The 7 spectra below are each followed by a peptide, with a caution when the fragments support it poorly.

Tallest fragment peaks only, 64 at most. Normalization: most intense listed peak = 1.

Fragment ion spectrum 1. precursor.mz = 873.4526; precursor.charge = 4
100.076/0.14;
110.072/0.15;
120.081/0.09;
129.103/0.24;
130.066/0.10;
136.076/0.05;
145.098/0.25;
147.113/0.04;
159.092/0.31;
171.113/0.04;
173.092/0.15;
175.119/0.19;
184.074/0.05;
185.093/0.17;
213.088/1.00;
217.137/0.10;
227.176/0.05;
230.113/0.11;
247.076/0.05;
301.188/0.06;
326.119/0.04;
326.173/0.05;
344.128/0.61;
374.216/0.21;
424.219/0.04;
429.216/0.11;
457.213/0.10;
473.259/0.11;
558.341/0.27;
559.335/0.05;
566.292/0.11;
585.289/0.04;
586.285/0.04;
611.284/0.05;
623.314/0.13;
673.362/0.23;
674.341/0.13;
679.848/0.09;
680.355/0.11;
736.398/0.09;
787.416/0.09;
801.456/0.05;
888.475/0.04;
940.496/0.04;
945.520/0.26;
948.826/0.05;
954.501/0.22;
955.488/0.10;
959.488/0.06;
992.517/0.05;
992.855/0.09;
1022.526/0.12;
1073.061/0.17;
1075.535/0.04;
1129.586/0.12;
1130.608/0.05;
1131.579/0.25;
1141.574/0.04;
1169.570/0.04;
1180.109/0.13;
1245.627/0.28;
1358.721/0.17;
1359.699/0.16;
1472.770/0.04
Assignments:
y1 +R: 175.119
y3 +AQ: 374.216
y5 +AI: 558.341
y6 +D: 673.362
y7 +K: 801.456
y9 +GS: 945.520
y9^2+: 473.259
y11 +GE: 1131.579
y11^2+: 566.292
y12 +N: 1245.627
y12^2+: 623.314
y13 +L: 1358.721
y13^2+: 679.848
y14^2+ +I: 736.398
y19^2+: 1022.526
y20^2+ +T: 1073.061
y28^3+: 954.501
b2 +AT: 173.092
b23^2+: 1180.109
b6-H2O: 611.284
a2: 145.098
internal-LG: 171.113
internal-PD-CO: 185.093
internal-PD: 213.088
internal-II: 227.176
internal-DM: 247.076
internal-PDM: 344.128
internal-PDML: 457.213
y13^2+ isotope: 680.355
Leading candidate: ATPDMLGSTGSITITKDDTIILNGEGSKDAIAQR selected as M+1
Match probability: 0.90
Modified residues: none | Explained intensity: 66% | Order taken from the database: A1-T2, P3-L6, G7-I14, K16-I20, G24-E25, G26-S27, A30-I31, A32-Q33

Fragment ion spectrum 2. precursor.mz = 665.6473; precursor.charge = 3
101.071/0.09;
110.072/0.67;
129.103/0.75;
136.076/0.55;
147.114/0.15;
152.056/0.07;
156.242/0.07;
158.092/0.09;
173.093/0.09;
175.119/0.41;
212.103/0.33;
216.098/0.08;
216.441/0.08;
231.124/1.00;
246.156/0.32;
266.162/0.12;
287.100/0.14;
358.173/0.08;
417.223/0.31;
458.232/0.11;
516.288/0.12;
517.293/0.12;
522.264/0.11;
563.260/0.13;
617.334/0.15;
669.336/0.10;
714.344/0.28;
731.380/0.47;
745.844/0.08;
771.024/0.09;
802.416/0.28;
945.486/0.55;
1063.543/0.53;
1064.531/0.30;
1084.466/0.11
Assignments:
y1 +R: 175.119
y3 +QN: 417.223
y4 +V: 516.288
y5 +T: 617.334
y6 +N: 731.380
y7 +A: 802.416
b4: 458.232
b6 +PN: 669.336
y1-NH3: 158.092
y6-NH3: 714.344
internal-AANT: 358.173
imm. Q: 101.071
imm. Y: 136.076
y4 isotope: 517.293
Leading candidate: KNSQPNYSSDAANTVQNR selected as M+1
Match probability: 0.85
Other possibilities: something unlisted [0.15]
Modified residues: none | Explained intensity: 36% | Order taken from the database: K1-Q4, P5-N6, Y7-A11, Q16-N17

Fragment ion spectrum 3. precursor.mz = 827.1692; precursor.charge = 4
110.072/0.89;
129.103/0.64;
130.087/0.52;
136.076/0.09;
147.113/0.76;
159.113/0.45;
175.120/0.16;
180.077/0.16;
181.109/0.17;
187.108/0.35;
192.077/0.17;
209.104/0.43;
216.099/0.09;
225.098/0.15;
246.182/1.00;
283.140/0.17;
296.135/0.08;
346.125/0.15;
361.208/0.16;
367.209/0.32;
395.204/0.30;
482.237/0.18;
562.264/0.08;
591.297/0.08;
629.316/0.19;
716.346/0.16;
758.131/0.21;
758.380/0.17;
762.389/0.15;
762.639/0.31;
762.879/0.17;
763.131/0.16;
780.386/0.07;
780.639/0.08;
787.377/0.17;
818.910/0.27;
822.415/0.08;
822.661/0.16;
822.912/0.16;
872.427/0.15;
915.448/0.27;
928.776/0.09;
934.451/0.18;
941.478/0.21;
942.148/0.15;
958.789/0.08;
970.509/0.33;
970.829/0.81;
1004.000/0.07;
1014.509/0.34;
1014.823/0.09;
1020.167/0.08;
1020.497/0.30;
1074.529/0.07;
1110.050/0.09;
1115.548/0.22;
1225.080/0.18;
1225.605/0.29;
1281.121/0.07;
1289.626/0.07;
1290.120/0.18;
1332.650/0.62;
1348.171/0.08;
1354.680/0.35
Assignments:
y1 +K: 147.113
y2 +V: 246.182
y3 +D: 361.208
y3^2+: 181.109
y5 +TE: 591.297
y26^3+: 941.478
y28^4+ +HS: 762.389
b2 +SV: 187.108
b4 +AH: 395.204
b5 +S: 482.237
b29^3+: 1020.167
y1-H2O: 129.103
y1-NH3: 130.087
y8-NH3: 872.427
b26-H2O^2+: 1348.171
a2: 159.113
a4: 367.209
precursor-NH3^4+: 822.415
internal-AGS: 216.099
internal-AHS: 296.135
internal-TED: 346.125
imm. H: 110.072
y28^4+ isotope: 762.639
precursor-NH3^4+ isotope: 822.661
precursor-NH3^4+ 2nd isotope: 822.912
b29^3+ isotope: 1020.497
Leading candidate: SVAHSQTEAGSLIAERPRPESNPQAVTEDVK selected as M+2
Match probability: 0.40
Other possibilities: SVAHSQTEAGSLIAERPRPESN(deam)PQAVTEDVK selected as M+1 [0.15]; something unlisted [0.45]

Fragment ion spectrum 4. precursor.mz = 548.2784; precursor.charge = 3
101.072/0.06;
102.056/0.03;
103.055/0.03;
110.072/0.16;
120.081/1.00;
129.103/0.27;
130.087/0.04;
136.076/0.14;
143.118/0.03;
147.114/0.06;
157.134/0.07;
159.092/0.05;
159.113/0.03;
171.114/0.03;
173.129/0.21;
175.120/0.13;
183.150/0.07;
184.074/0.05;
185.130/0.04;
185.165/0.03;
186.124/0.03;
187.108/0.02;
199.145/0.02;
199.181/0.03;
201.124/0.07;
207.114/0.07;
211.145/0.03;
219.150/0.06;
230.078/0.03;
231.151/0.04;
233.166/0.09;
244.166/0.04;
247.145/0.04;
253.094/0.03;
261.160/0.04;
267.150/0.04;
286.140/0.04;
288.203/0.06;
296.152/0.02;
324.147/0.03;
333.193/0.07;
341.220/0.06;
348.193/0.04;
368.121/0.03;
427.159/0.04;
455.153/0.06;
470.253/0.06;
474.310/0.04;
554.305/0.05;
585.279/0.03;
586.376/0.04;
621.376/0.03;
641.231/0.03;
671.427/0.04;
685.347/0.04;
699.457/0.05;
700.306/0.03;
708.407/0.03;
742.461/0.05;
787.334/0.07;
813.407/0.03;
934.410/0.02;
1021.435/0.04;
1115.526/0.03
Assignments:
y1 +K: 147.114
y2 +W: 333.193
y3 +H: 470.253
y4 +D: 585.279
y5 +D: 700.306
y6 +S: 787.334
y7 +F: 934.410
y8 +S: 1021.435
b4: 474.310
b5 +F: 621.376
b6 +S: 708.407
y1-H2O: 129.103
y1-NH3: 130.087
b2-NH3: 211.145
internal-VV: 199.145
internal-VF-CO: 219.150
internal-VF: 247.145
internal-DH: 253.094
internal-HW-CO: 296.152
internal-HW: 324.147
internal-DDH: 368.121
internal-SDDH: 455.153
imm. H: 110.072
imm. F: 120.081
imm. W: 159.092
Leading candidate: KVVFFSFSDDHWK selected as M+1
Match probability: 0.99
Modified residues: none | Explained intensity: 53% | Order taken from the database: K1-F4

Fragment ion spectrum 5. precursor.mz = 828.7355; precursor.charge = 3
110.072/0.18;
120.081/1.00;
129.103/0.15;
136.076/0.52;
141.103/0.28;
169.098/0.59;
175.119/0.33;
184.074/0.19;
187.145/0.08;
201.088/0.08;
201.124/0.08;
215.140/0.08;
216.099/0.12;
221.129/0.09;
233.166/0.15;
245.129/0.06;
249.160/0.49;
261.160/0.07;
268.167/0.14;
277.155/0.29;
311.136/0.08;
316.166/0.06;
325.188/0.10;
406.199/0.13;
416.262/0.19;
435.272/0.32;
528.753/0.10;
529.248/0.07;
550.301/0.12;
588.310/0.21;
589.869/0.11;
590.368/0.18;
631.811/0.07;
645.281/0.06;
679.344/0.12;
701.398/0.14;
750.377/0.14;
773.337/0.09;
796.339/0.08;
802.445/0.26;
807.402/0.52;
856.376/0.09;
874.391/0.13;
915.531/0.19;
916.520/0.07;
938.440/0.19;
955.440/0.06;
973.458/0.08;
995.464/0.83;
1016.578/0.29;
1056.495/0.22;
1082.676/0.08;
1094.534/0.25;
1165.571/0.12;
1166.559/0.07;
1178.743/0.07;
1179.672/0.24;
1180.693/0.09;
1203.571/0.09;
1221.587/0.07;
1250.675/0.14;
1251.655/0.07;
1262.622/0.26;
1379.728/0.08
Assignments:
y1 +R: 175.119
y3 +FL: 435.272
y4 +D: 550.301
y5 +E: 679.344
y6 +A: 750.377
y7 +G: 807.402
y8 +M: 938.440
y9 +G: 995.464
y10 +V: 1094.534
y11 +A: 1165.571
y12 +P: 1262.622
y12^2+: 631.811
b2 +FI: 261.160
b5 +SHC(cam): 645.281
b6 +Q: 773.337
b7 +T: 874.391
b8 +V: 973.458
b10 +TF: 1221.587
b7-H2O: 856.376
b8-H2O: 955.440
b9-H2O: 1056.495
b9-H2O^2+: 528.753
b9-NH3^2+: 529.248
b10-H2O: 1203.571
a2: 233.166
internal-PA-CO: 141.103
internal-PA: 169.098
internal-AE: 201.088
internal-IS: 201.124
internal-FP: 245.129
internal-PAV: 268.167
internal-FPA: 316.166
internal-PAVG: 325.188
imm. H: 110.072
imm. F: 120.081
Leading candidate: FISHC(cam)QTVTFPAVGMGAEDFLR selected as M+1
Match probability: 0.99
Modified residues: carbamidomethylation on C5 | Explained intensity: 60% | Order taken from the database: F1-I2, S3-C5, T9-F10, F20-L21

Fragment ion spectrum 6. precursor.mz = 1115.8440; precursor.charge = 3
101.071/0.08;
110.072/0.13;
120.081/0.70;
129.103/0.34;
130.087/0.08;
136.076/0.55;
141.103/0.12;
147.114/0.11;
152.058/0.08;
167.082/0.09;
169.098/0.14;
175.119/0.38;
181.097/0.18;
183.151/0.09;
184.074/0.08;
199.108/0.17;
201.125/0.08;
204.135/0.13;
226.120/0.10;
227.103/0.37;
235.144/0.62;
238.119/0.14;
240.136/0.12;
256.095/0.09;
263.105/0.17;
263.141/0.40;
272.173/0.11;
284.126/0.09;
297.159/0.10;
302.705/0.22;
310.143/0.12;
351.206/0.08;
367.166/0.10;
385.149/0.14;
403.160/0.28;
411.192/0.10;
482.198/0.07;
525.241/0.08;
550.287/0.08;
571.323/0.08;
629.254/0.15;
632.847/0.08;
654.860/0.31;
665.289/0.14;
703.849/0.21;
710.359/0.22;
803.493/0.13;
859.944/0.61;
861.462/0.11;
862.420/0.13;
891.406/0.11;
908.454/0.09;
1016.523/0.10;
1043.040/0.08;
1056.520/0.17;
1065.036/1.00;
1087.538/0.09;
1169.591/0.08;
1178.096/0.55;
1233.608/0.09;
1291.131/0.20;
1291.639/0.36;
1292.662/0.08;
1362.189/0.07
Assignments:
y1 +R: 175.119
y4 +PMF: 550.287
y7 +PSQ: 862.420
y14^2+: 859.944
y17^2+ +PTD: 1016.523
y18^2+ +P: 1065.036
y20^2+ +PE: 1178.096
y22^2+ +PE: 1291.131
b2 +YV: 263.141
b4 +FD: 525.241
y15-H2O^2+: 908.454
y18-NH3^2+: 1056.520
y20-NH3^2+: 1169.591
y21-H2O^2+: 1233.608
b6-H3PO4: 665.289
b8-H3PO4: 891.406
a2: 235.144
internal-PT-H2O: 181.097
internal-PT: 199.108
internal-QP: 226.120
internal-PE: 227.103
internal-FD: 263.105
internal-PPTD: 411.192
imm. Q: 101.071
imm. F: 120.081
imm. Y: 136.076
y22^2+ isotope: 1291.639
Leading candidate: YVFDGT(ph)PEPEPPTDLQNTPFRPSQPMFR selected as M+2
Match probability: 0.90
Modified residues: phosphorylation on T6 | Explained intensity: 62% | Order taken from the database: Y1-V2, F3-D4, G5-T6, P7-E8, P9-E10, P12-D14, L15-R21, P22-Q24, P25-F27

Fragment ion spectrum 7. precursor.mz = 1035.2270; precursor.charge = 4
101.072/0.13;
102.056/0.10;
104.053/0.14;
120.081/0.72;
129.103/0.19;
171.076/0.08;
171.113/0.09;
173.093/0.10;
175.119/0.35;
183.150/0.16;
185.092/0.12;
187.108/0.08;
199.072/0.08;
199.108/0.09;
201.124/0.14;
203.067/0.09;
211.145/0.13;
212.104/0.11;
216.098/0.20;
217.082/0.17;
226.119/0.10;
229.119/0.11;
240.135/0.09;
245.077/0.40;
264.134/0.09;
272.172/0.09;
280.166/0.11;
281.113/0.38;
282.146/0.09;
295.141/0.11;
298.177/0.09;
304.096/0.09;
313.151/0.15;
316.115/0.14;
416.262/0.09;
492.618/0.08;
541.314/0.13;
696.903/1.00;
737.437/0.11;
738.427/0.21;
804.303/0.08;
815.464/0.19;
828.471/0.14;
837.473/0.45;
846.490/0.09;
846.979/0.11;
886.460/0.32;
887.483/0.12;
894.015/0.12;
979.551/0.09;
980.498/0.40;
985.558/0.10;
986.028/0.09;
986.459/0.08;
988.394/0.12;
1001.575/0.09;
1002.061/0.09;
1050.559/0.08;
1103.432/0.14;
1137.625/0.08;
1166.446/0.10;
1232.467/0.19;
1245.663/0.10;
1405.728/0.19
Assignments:
y1 +R: 175.119
y7: 737.437
y10^2+ +STR: 541.314
y13^2+ +PTI: 696.903
y16^2+ +PTT(ph): 886.460
y19^2+ +SQL: 1050.559
b2 +DE: 245.077
b3 +A: 316.115
b9: 988.394
b10 +D: 1103.432
b11 +E: 1232.467
y14-H3PO4^2+: 738.427
y16-H3PO4^2+: 837.473
y17-H3PO4^2+: 894.015
a2: 217.082
internal-MGD: 304.096
imm. Q: 101.072
imm. E: 102.056
imm. M: 104.053
Leading candidate: DEASEDRNADEMGDSVSDLSQLPTT(ph)PTISTRPGPTPLR selected as M+2
Match probability: 0.85
Other possibilities: something unlisted [0.15]
Modified residues: phosphorylation on T25 | Explained intensity: 42% | Order taken from the database: D1-E2, S4-A9, M12-L19, S20-L22, P23-T25, P26-I28, S29-R31, P32-L37

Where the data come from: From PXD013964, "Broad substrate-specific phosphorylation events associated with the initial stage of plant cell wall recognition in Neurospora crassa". Sample: Neurospora crassa. Proteins were digested with trypsin. Instrument of acquisition: Q Exactive.